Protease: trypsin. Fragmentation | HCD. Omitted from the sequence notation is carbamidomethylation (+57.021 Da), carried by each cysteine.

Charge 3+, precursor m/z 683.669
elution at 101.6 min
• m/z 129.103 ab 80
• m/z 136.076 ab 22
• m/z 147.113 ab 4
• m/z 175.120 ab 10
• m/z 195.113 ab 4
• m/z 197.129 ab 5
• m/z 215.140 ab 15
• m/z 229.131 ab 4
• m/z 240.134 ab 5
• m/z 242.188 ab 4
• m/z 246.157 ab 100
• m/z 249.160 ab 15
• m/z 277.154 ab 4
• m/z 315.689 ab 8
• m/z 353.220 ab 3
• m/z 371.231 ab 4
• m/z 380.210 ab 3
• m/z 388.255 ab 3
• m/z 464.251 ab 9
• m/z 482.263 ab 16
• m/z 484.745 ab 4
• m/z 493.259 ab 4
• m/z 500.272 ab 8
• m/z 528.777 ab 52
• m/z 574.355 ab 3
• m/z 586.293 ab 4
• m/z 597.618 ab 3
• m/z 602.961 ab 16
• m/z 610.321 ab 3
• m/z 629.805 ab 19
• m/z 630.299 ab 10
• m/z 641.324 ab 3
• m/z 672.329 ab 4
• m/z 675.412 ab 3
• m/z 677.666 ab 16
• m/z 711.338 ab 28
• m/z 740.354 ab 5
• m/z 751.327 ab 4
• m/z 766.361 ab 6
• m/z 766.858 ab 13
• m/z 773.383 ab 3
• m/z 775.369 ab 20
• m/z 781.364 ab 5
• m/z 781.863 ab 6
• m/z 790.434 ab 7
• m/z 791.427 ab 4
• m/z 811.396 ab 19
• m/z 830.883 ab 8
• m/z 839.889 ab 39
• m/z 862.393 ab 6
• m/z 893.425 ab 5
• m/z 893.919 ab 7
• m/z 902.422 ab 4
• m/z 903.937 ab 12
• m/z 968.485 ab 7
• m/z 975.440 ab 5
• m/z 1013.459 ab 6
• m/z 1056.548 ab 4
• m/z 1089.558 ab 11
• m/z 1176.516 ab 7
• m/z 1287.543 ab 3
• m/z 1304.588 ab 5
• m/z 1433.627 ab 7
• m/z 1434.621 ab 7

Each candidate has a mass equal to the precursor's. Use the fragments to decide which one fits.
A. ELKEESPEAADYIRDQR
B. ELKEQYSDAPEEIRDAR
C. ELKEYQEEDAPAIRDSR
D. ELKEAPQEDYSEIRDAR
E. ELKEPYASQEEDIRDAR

Answer: B

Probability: 0.99
Peak annotations:
136.076,imm Y
175.120,y1
215.140,a2
229.131,y2-17
242.188,LK internal
246.157,y2
315.689,y5(2+)
353.220,b3-18
371.231,b3
380.210,y6(2+)
482.263,b4-18
484.745,y8-17(2+)
493.259,y8(2+)
500.272,b4
528.777,y9(2+)
586.293,y10(2+)
602.961,y15(3+)
610.321,b5-18
629.805,y11(2+)
677.666,p-18(3+)
711.338,y12(2+)
766.361,y13-18(2+)
766.858,b13(2+)
773.383,b6-18
775.369,y13(2+)
830.883,y14-18(2+)
839.889,y14(2+)
893.425,b15-18(2+)
893.919,b15-17(2+)
902.422,b15(2+)
903.937,y15(2+)
968.485,y8-17
975.440,b8-18
1056.548,y9